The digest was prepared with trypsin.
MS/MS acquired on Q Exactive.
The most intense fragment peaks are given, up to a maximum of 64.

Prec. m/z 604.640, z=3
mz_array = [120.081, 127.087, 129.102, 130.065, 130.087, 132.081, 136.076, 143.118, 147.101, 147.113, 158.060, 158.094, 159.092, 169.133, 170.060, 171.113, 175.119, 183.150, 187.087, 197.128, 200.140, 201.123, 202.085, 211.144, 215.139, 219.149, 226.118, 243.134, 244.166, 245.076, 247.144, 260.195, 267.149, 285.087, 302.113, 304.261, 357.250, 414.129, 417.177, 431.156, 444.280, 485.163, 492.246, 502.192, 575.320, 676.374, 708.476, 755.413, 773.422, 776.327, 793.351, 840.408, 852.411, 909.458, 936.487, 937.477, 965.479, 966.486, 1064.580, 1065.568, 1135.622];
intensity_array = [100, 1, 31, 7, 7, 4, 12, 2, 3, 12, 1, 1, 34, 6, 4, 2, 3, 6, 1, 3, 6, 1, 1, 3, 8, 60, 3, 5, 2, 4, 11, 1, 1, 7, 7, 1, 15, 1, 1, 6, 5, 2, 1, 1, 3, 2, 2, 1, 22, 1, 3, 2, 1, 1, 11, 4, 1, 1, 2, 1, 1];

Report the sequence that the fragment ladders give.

Since the precursor at m/z 604.640 has charge 3+, its neutral mass is 1810.898 Da.

From the C-terminus, the y series, with water plus one proton (19.018) as its origin:
y1 147.113: +128.095 = K
y2 260.195: +113.082 = L/I
y3 357.250: +97.055 = P
y4 444.280: +87.030 = S
y5 575.320: +131.040 = M
y6 676.374: +101.054 = T
y7 773.422: +97.048 = P
y8 936.487: +163.065 = Y
y9 1064.580: +128.093 = K
y10 1135.622: +71.042 = A
Interval from the last y ion to the full peptide (MH+): 676.28 = a gap of unknown composition

Partial sequence: {676.28}AKYPTMSPLK. L is written for L/I.

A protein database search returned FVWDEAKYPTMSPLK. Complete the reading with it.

FVWDE accounts for the 676.28 gap (calc. 676.286).
Whole peptide: calculated 1810.896 Da, measured 1810.898.

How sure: high, 99%
What each peak is: 120.081 is imm F, 219.149 is a2, 159.092 is imm W, 129.102 is y1-H2O, 773.422 is y7, 357.250 is y3, 147.113 is y1, 136.076 is imm Y, 936.487 is y8, 247.144 is b2, 130.087 is y1-NH3, 302.113 is WD internal, 200.140 is AK internal, 431.156 is WDE internal, 183.150 is PL-CO internal, 444.280 is y4, 245.076 is DE internal, 575.320 is y5, 211.144 is PL internal, 676.374 is y6, 1064.580 is y9, 260.195 is y2, 492.246 is EAKY internal, 755.413 is y7-H2O, 502.192 is WDEA internal, 1135.622 is y10, 417.177 is PTMS internal